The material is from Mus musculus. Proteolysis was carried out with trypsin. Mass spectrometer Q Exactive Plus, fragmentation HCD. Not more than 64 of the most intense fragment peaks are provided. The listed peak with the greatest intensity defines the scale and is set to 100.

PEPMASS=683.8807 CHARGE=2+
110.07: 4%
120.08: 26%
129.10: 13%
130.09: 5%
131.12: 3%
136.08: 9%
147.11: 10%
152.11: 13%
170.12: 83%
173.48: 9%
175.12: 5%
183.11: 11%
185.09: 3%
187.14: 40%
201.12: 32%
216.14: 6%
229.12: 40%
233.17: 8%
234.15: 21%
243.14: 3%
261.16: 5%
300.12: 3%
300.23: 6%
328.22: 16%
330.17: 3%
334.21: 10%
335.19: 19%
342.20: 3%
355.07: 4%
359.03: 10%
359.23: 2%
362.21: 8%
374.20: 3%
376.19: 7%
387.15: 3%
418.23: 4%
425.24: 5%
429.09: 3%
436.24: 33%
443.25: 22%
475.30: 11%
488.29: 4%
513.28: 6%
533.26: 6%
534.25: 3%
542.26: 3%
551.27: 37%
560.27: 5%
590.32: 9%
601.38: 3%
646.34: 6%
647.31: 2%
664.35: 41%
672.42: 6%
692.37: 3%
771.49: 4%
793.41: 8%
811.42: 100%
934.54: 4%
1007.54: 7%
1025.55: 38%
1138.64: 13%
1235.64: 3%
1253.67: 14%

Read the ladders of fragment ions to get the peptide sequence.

The precursor sits at m/z 683.8807 with charge 2+, so the neutral mass is 1365.747 Da.

Series: y; read from: C-terminus; start: water plus a proton (19.018):
y1 147.11: +128.09 = K
y2 234.15: +87.04 = S
y3 335.19: +101.04 = T
y4 436.24: +101.05 = T
y5 551.27: +115.03 = D
y6 664.35: +113.08 = L/I
y7 811.42: +147.07 = F
y? 1025.55: +214.13 = tentatively L/I + T, order unknown
y? 1138.64: +113.09 = L/I
y? 1253.67: +115.03 = D
MH+ exceeds the last y ion by 113.08, corresponding to L/I

b series read N-terminus first; origin at a proton (1.007):
b2 229.12: +228.11 = tentatively D + L/I, or E + V, or M + P, order unknown
b3 342.20: +113.08 = L/I

These steps get as far as LDL<gap 214.13>FLDTTSK, leaving the gaps open. Each L may be isoleucine.

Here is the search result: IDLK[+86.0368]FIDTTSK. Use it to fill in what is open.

K[+86.0368] weighs 214.132, for the gap of 214.13.
Peptide mass: 1365.739 Da (calculated).

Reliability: fairly high
Interpreted peaks:
- y1, 147.11
- y2, 234.15
- y3, 335.19
- y4, 436.24
- y5, 551.27
- y6, 664.35
- y7, 811.42
- y8, 1025.55
- y8^2, 513.28
- y9, 1138.64
- y10, 1253.67
- b2, 229.12
- b3, 342.20
- y1-H2O, 129.10
- y1-NH3, 130.09
- y2-H2O, 216.14
- y4-H2O, 418.23
- y5-H2O, 533.26
- y5-NH3, 534.25
- y6-H2O, 646.34
- y7-H2O, 793.41
- y8-H2O, 1007.54
- a2, 201.12
- internal FI-CO, 233.17
- internal FI, 261.16
- internal LK[+86.0368]-CO, 300.23
- internal LK[+86.0368], 328.22
- internal IDT, 330.17
- internal K[+86.0368]F-CO, 334.21
- internal K[+86.0368]F, 362.21
- internal FID, 376.19
- internal DLK[+86.0368], 443.25
- internal LK[+86.0368]F, 475.30
- internal DLK[+86.0368]F, 590.32
- imm(F), 120.08